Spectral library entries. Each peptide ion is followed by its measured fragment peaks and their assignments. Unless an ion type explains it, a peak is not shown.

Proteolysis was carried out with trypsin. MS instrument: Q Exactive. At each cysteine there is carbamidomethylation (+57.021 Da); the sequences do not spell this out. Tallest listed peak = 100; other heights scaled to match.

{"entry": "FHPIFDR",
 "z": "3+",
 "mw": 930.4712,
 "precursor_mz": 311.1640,
 "Mz": [110.071, 112.087, 120.081, 158.092, 175.118, 235.120, 257.138, 273.118, 285.134, 290.145, 364.175, 382.187, 420.187, 437.213, 647.351],
 "h": [20, 3, 100, 5, 30, 7, 6, 8, 38, 24, 1, 7, 2, 21, 2],
 "ion": ["immonium H", "immonium R-NH3", "immonium F", "y1-NH3", "y1", "internal HP", "a2", "y2-NH3", "b2", "y2", "b3-H2O", "b3", "y3-NH3", "y3", "y5"]}
Chance of being right: 0.99